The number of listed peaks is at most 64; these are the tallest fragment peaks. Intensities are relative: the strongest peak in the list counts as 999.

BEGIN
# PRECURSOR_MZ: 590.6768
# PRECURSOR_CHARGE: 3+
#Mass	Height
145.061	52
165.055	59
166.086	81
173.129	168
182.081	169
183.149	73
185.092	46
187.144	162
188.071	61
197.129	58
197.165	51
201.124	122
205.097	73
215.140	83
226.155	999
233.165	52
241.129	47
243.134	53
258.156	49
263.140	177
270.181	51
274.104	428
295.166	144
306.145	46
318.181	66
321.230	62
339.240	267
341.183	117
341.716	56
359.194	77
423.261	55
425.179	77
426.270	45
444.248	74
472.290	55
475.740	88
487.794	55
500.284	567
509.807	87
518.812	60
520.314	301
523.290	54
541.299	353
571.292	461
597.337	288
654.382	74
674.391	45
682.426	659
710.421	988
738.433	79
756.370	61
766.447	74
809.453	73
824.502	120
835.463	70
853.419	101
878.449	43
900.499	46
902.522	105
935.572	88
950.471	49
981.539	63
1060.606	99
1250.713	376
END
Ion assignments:
mz,ion
182.081,y1
295.166,y2
423.261,y3
520.314,y4
835.463,y7
1060.606,y9
258.156,b2
500.284,b4
597.337,b5
710.421,b6
935.572,b8
518.812,b9^2
1250.713,b11
674.391,b12^2
738.433,b13^2
359.194,y6-NH3^2
241.129,b2-NH3
509.807,b9-H2O^2
472.290,a4
682.426,a6
339.240,IPK internal
341.183,DPK internal
426.270,PKTV internal
444.248,KTVD internal
541.299,PKTVD internal
Putative IDs:
  TRIEPIPKTVDPKLY | very strong, 99%
Mods: none
Molecular formula: C82H136N20O23
Calculated mass: 1769.0087 Da
Matched intensity: 53%
Backbone bonds with an ion: 10 of 14
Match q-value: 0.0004
Protein: ATP-dependent RNA helicase cgh-1 (cgh-1, Q95YF3)
Location: 401-415
Protein's organism: Caenorhabditis elegans
Measured neutral mass: 1769.009 Da
Order taken from the database: T1-R2, I3-E4, P7-K8, V10-D11

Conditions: This sample is of Caenorhabditis elegans origin. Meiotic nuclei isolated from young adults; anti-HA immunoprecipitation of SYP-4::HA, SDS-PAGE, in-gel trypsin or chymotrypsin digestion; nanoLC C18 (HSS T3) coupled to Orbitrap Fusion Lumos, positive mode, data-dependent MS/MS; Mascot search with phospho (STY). Sample details: strain: syp-4::ha(ie29); gfp::cosa-1(meIs8); genotype: HA-tagged SYP-4, GFP-tagged COSA-1; material: meiotic nuclei from germline; time: young adult (48 hours after L1); medium: peptone-enriched nematode growth medium with E. coli OP50; treatment: bait: anti-HA antibody (SYP-4::HA); extract: anti-HA immunoprecipitation, in-gel digestion. The sample was digested using chymotrypsin.